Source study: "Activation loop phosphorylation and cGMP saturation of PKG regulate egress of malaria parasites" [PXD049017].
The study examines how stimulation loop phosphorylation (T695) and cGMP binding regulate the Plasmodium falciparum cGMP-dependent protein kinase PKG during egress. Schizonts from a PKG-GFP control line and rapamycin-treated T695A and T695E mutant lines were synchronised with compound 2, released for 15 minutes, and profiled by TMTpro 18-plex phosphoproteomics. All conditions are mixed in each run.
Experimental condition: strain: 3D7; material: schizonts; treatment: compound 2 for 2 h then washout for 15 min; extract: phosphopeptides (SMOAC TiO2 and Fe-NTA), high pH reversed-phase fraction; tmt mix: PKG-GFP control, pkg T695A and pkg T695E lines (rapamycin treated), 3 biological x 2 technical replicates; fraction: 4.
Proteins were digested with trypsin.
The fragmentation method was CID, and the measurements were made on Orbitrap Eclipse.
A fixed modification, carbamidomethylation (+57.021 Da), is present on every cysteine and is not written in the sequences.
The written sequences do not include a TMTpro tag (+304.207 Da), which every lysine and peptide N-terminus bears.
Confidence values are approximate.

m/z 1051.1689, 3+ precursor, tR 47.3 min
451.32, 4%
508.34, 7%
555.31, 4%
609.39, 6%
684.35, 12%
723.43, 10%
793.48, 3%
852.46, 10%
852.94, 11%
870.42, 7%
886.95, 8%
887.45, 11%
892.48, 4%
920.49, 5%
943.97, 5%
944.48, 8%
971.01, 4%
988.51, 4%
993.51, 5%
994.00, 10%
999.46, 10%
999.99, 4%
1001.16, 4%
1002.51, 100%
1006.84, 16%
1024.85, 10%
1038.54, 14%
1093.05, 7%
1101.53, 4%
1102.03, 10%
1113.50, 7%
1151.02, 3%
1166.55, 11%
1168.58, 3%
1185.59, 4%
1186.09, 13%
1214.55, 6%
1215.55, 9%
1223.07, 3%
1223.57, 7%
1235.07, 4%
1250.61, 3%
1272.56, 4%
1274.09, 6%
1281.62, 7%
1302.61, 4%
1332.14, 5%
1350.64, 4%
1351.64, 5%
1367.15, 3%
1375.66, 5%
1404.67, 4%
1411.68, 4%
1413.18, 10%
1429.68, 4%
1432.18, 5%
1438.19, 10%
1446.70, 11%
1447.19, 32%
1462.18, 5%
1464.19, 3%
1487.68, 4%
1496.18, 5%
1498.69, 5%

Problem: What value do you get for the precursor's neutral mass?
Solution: By the relation M = (m/z − 1.00728) × 3, M is 3150.485 Da.

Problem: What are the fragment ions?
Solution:
* 451.32 = y1 +K
* 508.34 = y2 +G
* 609.39 = y3 +T
* 723.43 = y4 +N
* 1038.54 = y7 +GEE
* 1281.62 = y9 +NE
* 555.31 = b2 +SY
* 684.35 = b3 +E
* 870.42 = b5 +GE
* 999.46 = b6 +E
* 1113.50 = b7 +N
* 1214.55 = b8 +T
* 1350.64 = y10-H3PO4
* 920.49 = y12-H3PO4++
* 971.01 = y13-H3PO4++
* 1185.59 = y17-H3PO4++
* 886.95 = b11-H3PO4++
* 943.97 = b12-H3PO4++
* 1101.53 = b15-H3PO4++
* 1223.07 = b17-H3PO4++
* 887.45 = b11-H3PO4++ isotope
* 944.48 = b12-H3PO4++ isotope
* 1102.03 = b15-H3PO4++ isotope
* 1215.55 = b8 isotope
* 1223.57 = b17-H3PO4++ isotope
* 1351.64 = y10-H3PO4 isotope

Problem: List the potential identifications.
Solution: SYEGEENTGKS(ph)NEGEENTGK
Estimated probability: 99%

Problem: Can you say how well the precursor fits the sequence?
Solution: The calculated m/z equals 1051.1677; accordingly, the error equals +1.2 ppm.

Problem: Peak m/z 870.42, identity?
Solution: m/z 870.42 represents b5, namely the first 5 residues (SYEGE), charge 1+.

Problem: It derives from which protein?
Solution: Pinin/SDK/MemA domain-containing protein, putative (PF3D7_1314700, Q8IEG8), residues 487 to 506.